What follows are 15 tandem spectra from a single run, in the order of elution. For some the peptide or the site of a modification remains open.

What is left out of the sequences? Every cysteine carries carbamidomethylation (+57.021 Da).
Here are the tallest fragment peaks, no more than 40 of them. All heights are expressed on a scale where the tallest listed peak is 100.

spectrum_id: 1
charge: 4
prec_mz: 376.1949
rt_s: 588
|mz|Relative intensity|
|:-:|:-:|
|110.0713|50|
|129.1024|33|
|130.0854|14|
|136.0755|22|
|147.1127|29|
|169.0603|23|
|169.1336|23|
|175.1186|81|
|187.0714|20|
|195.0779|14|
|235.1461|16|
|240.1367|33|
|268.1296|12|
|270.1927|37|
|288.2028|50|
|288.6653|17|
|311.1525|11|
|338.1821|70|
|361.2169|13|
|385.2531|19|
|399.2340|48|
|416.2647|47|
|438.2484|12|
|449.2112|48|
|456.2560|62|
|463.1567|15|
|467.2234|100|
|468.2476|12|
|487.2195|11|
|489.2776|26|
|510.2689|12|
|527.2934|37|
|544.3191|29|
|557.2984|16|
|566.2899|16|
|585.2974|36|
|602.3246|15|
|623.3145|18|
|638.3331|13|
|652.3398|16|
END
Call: PVADSPHCHAALVK
Match confidence: less likely
Next best: LGGGPQGAPAGGGRGHR (less likely)
Interpreted peaks (first sequence): 110.07 [immonium H]; 129.10 [y1-H2O]; 147.11 [y1]; 169.13 [a2]; 130.09 [y1-NH3]; 468.25 [y8 2+]

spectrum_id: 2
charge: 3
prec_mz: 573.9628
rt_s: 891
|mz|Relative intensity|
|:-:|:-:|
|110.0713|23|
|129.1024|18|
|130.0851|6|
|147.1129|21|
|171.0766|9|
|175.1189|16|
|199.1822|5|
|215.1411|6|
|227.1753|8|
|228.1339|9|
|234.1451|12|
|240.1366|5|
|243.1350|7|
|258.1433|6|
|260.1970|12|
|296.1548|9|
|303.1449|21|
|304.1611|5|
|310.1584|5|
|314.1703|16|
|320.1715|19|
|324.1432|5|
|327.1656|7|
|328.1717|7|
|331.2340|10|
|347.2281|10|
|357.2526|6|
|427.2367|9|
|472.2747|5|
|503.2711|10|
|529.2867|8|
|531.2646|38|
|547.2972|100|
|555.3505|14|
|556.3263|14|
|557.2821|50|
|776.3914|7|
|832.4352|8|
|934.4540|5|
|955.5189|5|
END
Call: HWIGCGAHLSKPVEK picked at isotope +1
Match confidence: about even
Next best: ELWRIQDVM[Oxidation]EGLSK (less likely)
Interpreted peaks (first sequence): 110.07 [immonium H]; 147.11 [y1]; 129.10 [y1-H2O]; 296.15 [a2]; 258.14 [y2-H2O]; 130.09 [y1-NH3]; 472.27 [y4]; 324.14 [b2]

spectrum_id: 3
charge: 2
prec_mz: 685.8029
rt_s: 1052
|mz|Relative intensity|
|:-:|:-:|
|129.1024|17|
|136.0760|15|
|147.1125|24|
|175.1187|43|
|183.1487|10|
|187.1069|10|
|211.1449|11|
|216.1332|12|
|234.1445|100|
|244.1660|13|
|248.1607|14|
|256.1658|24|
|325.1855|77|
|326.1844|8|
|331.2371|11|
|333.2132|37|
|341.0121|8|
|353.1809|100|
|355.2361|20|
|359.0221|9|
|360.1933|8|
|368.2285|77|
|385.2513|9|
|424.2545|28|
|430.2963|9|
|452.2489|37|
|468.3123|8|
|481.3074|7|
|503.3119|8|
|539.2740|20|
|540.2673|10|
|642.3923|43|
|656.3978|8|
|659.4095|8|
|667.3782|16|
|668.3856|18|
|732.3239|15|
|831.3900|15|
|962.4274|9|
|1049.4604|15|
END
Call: TGYSMVQEN[Deamidated]GQR
Match confidence: more likely than not
Next best: n/a
Interpreted peaks: 175.12 [y1]; 1049.46 [y9]; 732.32 [y6]; 831.39 [y7]; 136.08 [immonium Y]; 962.43 [y8]; 360.19 [y3]

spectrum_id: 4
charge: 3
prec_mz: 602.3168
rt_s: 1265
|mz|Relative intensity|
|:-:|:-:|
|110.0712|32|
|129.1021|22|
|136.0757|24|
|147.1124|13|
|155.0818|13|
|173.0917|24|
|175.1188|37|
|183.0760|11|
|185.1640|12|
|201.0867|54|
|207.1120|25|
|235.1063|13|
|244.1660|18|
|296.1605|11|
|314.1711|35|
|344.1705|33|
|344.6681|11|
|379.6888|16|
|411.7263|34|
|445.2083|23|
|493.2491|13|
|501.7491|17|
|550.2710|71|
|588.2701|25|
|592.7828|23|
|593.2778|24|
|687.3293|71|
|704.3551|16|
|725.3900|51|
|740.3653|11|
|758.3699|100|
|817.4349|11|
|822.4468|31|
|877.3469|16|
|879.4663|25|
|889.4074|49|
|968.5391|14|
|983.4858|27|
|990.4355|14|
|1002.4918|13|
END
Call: RGSTGEIGPAGPP[Oxidation]GPP[Oxidation]GLR
Match confidence: less likely
Next best: n/a
Interpreted peaks: 758.37 [b8]; 725.39 [y7]; 175.12 [y1]; 411.73 [y8 2+]; 822.45 [y8]; 983.49 [b11]; 879.47 [y9]; 588.27 [b6]; 379.69 [b8 2+]; 740.37 [b8-H2O]

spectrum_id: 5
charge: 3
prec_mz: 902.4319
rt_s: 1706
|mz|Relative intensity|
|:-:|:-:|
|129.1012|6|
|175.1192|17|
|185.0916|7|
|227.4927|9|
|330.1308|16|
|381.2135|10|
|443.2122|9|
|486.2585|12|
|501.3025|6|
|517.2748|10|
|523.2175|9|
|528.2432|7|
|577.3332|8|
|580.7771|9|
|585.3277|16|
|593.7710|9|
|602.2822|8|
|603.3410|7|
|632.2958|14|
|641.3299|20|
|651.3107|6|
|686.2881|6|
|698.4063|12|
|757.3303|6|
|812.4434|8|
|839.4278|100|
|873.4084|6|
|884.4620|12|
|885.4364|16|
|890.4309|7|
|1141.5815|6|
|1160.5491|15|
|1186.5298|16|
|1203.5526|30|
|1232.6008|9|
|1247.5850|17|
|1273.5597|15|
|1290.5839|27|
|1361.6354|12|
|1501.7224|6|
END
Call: KEDIVLNSQNCISPSETRDQ[Deamidated]VDR picked at isotope +1
Match confidence: highly likely
Next best: n/a
From protein: Uridylate-specific endoribonuclease (ENDOU, A6QLQ8); Taxon: Bos taurus
Interpreted peaks: 1203.55 [y10]; 1290.58 [y11]; 175.12 [y1]; 585.33 [b5]; 1186.53 [y10-NH3]; 1273.56 [y11-NH3]; 698.41 [b6]; 486.26 [b4]; 593.77 [y10-NH3 2+]; 812.44 [b7]; 602.28 [y10 2+]; 890.43 [y7]; 1141.58 [b10]; 873.41 [y7-NH3]; 1501.72 [b13]; 651.31 [b11 2+]

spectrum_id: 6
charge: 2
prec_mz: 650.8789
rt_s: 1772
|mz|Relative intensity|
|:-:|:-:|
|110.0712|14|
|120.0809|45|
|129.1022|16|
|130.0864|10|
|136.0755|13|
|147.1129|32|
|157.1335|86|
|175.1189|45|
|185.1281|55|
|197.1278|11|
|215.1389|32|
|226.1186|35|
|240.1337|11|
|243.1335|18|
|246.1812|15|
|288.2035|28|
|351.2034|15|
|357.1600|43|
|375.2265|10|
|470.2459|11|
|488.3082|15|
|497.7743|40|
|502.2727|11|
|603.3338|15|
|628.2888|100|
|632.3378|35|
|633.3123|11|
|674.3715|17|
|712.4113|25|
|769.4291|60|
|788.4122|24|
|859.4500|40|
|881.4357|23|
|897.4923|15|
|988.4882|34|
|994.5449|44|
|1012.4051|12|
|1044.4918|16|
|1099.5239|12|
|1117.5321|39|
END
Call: no peptide assigned

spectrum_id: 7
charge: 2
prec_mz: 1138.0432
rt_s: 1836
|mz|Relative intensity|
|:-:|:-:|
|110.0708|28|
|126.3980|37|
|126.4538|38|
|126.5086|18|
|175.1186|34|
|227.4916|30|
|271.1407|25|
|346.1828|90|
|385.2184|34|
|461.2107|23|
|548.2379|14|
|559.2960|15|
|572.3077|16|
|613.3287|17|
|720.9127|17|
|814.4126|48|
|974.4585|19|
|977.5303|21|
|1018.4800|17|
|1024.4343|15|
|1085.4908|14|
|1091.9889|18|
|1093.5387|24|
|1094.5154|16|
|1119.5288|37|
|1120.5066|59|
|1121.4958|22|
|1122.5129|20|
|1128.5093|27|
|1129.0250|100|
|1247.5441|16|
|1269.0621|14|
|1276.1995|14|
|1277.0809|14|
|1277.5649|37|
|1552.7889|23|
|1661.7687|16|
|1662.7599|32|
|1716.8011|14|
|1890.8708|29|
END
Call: RLDVEGSELQEQMAEQQQR picked at isotope +1
Match confidence: more likely than not
Next best: n/a
Interpreted peaks: 1129.03 [p-NH3 2+]; 175.12 [y1]; 385.22 [b3]; 1662.76 [y14 iso1]; 613.33 [b5]; 1018.48 [y8]; 1661.77 [y14]; 559.30 [y4]

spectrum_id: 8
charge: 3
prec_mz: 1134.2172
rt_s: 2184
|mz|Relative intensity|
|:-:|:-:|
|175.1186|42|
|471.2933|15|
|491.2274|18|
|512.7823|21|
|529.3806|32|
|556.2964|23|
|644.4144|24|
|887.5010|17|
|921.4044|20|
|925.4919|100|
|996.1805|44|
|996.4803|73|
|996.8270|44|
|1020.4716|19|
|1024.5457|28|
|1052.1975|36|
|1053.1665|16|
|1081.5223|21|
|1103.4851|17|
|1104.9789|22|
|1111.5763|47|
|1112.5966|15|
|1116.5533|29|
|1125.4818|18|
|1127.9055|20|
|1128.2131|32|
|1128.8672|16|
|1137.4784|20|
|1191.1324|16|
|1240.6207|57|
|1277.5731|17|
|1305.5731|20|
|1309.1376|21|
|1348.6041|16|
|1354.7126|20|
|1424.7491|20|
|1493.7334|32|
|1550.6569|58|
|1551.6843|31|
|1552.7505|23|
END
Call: TGSPAPSADHVQEASDPSLQALESHQDDILKR picked at isotope +1
Match confidence: highly likely
Next best: n/a
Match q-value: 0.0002; From protein: Aminoacyl tRNA synthase complex-interacting multifunctional protein 2 (AIMP2, Q0II26); Taxon: Bos taurus
Interpreted peaks: 925.49 [y16 2+]; 1550.66 [b16]; 1240.62 [y10]; 1111.58 [y9]; 175.12 [y1]; 1128.21 [p-NH3 3+]; 529.38 [y4]; 1493.73 [y27 2+]; 1024.55 [y8]; 644.41 [y5]; 556.30 [y9 2+]; 512.78 [y8 2+]; 921.40 [b10]; 1424.75 [y12]; 1020.47 [b11]; 887.50 [y7]; 1277.57 [b13]; 1348.60 [b14]

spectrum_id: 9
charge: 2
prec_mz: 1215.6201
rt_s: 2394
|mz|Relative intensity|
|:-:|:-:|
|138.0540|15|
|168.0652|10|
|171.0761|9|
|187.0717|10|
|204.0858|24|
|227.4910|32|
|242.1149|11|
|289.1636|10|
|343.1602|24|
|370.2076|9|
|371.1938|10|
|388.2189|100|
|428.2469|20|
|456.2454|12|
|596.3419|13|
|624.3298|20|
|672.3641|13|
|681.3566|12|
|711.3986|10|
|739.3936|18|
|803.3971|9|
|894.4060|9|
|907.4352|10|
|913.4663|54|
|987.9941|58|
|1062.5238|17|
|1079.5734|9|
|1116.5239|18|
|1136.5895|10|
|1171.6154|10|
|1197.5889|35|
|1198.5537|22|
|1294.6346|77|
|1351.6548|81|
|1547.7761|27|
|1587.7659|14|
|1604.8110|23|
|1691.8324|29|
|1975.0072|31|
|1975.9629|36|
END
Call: GEVGLP[Oxidation]GLSGPVGPP[Oxidation]GNP[Oxidation]GANGLP[Oxidation]GAK
Match confidence: about even
Next best: n/a
Interpreted peaks: 388.22 [y4]; 1351.65 [y15]; 1294.63 [y14]; 987.99 [y22 2+]; 913.47 [y10]; 1197.59 [y13]; 1975.01 [y22]; 1691.83 [y19]; 1547.78 [y17]; 343.16 [b4]; 1604.81 [y18]; 428.25 [a5]; 739.39 [b8]; 1587.77 [y18-NH3]; 672.36 [y7]; 456.25 [b5]; 242.11 [internal SGP]; 187.07 [b2]; 711.40 [a8]; 371.19 [y4-NH3]; 1136.59 [b13]; 1079.57 [b12]; 171.08 [internal P[Oxidation]G]; 370.21 [y4-H2O]

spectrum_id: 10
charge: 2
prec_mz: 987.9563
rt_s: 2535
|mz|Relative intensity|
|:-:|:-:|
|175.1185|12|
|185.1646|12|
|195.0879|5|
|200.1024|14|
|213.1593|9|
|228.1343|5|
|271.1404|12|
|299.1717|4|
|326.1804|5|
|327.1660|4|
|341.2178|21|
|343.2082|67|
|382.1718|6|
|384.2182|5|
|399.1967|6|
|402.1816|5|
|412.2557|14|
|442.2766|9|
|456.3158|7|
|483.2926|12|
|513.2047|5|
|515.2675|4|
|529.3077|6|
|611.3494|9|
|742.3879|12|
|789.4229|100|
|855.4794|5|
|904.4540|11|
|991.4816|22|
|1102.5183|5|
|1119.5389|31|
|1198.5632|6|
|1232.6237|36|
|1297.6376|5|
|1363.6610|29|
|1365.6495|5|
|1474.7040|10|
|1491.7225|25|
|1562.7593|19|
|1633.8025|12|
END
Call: FLHNPAADQGFVGCALGSN
Match confidence: about even
Next best: n/a
Interpreted peaks: 1198.56 [b11]; 1297.64 [b12]

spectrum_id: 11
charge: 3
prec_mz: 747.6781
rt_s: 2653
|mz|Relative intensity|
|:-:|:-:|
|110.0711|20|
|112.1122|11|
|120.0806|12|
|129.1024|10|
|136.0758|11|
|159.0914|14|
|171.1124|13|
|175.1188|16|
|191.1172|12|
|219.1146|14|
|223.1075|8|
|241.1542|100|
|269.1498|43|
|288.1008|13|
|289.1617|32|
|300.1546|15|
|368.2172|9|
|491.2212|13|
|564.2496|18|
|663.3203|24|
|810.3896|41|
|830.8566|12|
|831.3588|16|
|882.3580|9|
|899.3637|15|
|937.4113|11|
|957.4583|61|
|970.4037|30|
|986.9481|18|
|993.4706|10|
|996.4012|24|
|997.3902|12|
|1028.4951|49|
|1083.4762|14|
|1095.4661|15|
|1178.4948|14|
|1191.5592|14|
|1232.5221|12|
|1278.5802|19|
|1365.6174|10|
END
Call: [Delta:H(2)C(2)]-EIVNVGHSFHVNFEDSDNR
Match confidence: highly likely
Next best: n/a
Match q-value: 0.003
Interpreted peaks: 241.15 [a2]; 269.15 [b2]; 289.16 [y2]; 996.40 [y8]; 110.07 [immonium H]; 986.95 [y17 2+]; 175.12 [y1]; 831.36 [y14 2+ iso1]; 1095.47 [y9]; 491.22 [y4]; 1232.52 [y10]; 830.86 [y14 2+]; 120.08 [immonium F]; 937.41 [y16 2+]; 368.22 [b3]; 882.36 [y7]

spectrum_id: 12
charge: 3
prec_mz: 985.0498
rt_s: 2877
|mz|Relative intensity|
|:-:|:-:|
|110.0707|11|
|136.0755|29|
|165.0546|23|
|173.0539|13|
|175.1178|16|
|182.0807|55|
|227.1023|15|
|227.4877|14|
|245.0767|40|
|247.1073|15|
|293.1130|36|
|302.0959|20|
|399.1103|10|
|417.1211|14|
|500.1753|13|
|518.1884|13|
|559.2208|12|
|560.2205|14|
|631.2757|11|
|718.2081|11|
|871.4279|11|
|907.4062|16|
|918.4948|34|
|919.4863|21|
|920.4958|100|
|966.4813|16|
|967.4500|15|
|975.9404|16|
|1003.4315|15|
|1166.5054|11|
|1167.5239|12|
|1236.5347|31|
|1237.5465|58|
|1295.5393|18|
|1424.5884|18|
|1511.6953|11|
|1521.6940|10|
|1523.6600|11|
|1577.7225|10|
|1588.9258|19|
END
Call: EDMAALEKDYEEVGADSAEGDDEGDEY picked at isotope +1
Match confidence: highly likely
Next best: n/a
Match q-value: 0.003
Interpreted peaks: 182.08 [y1]; 245.08 [b2]; 293.11 [y2-H2O]; 136.08 [immonium Y]; 302.10 [internal EGD]; 1424.59 [b12]; 1295.54 [b11]; 1003.43 [b9]; 518.19 [b5]; 500.18 [b5-H2O]; 631.28 [b6]; 1523.66 [b13]; 1166.51 [b10]

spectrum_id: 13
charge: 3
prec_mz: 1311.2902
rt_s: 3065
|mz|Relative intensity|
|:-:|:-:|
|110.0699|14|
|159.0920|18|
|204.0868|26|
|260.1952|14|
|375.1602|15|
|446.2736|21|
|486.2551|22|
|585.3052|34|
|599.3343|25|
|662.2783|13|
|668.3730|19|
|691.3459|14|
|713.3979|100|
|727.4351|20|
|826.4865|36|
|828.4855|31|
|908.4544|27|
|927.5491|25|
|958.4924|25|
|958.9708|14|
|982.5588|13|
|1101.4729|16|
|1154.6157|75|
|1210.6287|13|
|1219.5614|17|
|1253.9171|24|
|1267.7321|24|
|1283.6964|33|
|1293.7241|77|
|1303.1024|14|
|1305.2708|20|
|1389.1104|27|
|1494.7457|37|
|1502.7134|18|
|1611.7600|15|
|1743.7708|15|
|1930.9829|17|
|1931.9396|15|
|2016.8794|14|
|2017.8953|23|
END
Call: ATPYNYPVPLRDDGN[Deamidated]MPDVPSHPQDPQGPSLEWLK
Match confidence: about even
Next best: n/a
Interpreted peaks: 1154.62 [y10]; 1494.75 [y13]; 908.45 [y16 2+]; 1253.92 [y33 3+]; 2017.90 [b18]; 446.27 [y3]; 1305.27 [p-H2O 3+]; 159.09 [immonium W]; 1502.71 [b13]; 1219.56 [b22 2+]; 1611.76 [y29 2+]; 1743.77 [b32 2+]; 110.07 [immonium H]; 260.20 [y2]

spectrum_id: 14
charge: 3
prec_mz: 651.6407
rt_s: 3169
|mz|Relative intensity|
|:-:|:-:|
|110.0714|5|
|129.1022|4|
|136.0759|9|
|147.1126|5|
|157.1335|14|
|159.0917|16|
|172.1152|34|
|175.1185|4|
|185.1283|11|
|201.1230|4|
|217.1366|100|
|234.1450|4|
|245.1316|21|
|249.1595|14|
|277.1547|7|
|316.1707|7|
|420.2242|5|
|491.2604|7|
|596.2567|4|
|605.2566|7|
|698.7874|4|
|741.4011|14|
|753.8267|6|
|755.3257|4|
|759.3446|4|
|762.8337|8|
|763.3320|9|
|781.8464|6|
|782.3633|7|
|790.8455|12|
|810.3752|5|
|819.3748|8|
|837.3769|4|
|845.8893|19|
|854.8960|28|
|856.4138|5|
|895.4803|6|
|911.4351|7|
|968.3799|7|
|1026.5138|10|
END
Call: MIALSIDSVEDHLAWSK + a calcium ion in place of two protons (+37.947 Da) (site open)
Match confidence: highly likely
Next best: n/a
Interpreted peaks: 217.14 [a2]; 854.90 [y15 2+]; 245.13 [b2]; 845.89 [y15-H2O 2+]; 159.09 [immonium W]; 741.40 [y6]; 157.13 [internal IA-CO]; 185.13 [internal IA]; 763.33 [y13 2+ iso1]; 762.83 [y13 2+]; 819.37 [y14 2+]; 316.17 [b3]; 605.26 [y10 2+]; 491.26 [y4]; 911.44 [y16 2+]; 753.83 [y13-H2O 2+]; 147.11 [y1]; 810.38 [y14-H2O 2+]; 420.22 [y3]; 110.07 [immonium H]; 234.15 [y2]; 201.12 [internal LS]; 129.10 [y1-H2O]; 596.26 [y10-H2O 2+]

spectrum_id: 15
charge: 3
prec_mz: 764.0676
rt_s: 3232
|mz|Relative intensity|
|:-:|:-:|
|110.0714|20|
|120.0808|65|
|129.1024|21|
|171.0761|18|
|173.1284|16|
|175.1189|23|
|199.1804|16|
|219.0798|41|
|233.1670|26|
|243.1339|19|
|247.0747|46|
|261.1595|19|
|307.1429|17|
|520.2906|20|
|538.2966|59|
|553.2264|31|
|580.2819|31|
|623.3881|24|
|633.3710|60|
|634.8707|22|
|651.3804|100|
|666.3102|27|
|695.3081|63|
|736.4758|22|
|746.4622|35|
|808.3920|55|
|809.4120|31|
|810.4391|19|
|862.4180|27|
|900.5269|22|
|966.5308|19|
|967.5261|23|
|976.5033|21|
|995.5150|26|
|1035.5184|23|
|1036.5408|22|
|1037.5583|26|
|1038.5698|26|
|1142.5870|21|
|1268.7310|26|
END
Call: LFSKPTYSAFLNLLN[Deamidated]NYQR
Match confidence: highly likely
Next best: n/a
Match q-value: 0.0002; From protein: Uridylate-specific endoribonuclease (ENDOU, A6QLQ8); Taxon: Bos taurus
Interpreted peaks: 120.08 [immonium F]; 695.31 [y5]; 808.39 [y6]; 580.28 [y4]; 995.52 [b9]; 233.17 [a2]; 1035.52 [y8]; 967.53 [a9]; 175.12 [y1]; 1142.59 [b10]; 261.16 [b2]

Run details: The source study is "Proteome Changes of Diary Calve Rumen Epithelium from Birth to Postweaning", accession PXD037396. The biological material was derived from Bos taurus. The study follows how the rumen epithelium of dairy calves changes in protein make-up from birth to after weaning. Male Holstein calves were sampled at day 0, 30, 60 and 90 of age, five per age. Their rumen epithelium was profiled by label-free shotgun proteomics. Conditions of this sample: strain: Holstein; material: rumen epithelium. Enzyme used for proteolysis: trypsin. Fragmentation: HCD; instrument: Q Exactive HF.